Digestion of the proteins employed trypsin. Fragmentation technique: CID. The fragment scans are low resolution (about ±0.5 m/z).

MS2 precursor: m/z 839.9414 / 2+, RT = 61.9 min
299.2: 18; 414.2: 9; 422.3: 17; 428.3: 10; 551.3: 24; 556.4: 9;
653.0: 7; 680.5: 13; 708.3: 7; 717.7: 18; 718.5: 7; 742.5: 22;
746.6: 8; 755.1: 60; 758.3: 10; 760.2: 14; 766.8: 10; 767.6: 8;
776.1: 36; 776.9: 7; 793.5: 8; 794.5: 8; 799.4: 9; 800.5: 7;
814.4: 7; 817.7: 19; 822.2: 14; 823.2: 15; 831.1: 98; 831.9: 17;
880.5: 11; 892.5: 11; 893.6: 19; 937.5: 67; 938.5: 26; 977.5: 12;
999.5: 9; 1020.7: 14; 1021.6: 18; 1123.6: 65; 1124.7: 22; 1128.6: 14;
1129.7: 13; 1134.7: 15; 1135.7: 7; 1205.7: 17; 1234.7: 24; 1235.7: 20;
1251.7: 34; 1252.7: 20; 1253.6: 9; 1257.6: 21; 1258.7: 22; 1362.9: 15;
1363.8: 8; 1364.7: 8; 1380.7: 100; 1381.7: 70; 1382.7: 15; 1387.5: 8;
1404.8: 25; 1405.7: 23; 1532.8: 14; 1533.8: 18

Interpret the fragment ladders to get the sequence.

From precursor m/z 839.9414 and charge 2+, the neutral mass comes to 1677.868 Da.

Beginning at water plus a proton (19.018), read the y ions from the C-terminus:
y 422.3: +403.3 = an open gap
y 551.3: +129.0 = E
y 680.5: +129.2 = E
y 793.5: +113.0 = L/I
y 880.5: +87.0 = S
y 937.5: +57.0 = G
y 1123.6: +186.1 = W
y 1251.7: +128.1 = K/Q
y 1380.7: +129.0 = E
From the last y ion up to MH+: 298.2 = an open gap

Stepping through the b ions from the N-terminus, beginning from a proton (1.007):
b 299.2: +298.2 = an open gap
b 428.3: +129.1 = E
b 556.4: +128.1 = K/Q
b 742.5: +186.1 = W
b 799.4: +56.9 = G
b 999.5: +200.1 = maybe A + E, or L/I + S, or T + V; order not shown
b 1128.6: +129.1 = E
b 1257.6: +129.0 = E
b 1404.8: +147.2 = F
b 1532.8: +128.0 = K/Q
From the last b ion to the whole peptide (MH+ - H2O): 128.1 = K/Q

These singly charged ions give only part of the sequence: [298.2 Da]E(K/Q)WGSLEEF(K/Q)(K/Q). I and L are not distinguished.

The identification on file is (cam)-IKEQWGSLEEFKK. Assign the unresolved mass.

(cam)-IK accounts for the 298.2 gap (calc. 298.200).
The whole peptide comes to 1677.873 Da, against 1677.868 measured.

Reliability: 85%
Ion assignments:
299.2,b2
422.3,y3
428.3,b3
551.3,y4
556.4,b4
680.5,y5
742.5,b5
755.1,y12^2
793.5,y6
799.4,b6
831.1,precursor-18^2
880.5,y7
937.5,y8
938.5,y8+i
999.5,b8
1123.6,y9
1124.7,y9+i
1128.6,b9
1251.7,y10
1252.7,y10+i
1257.6,b10
1380.7,y11
1381.7,y11+i
1404.8,b11
1405.7,b11+i
1532.8,b12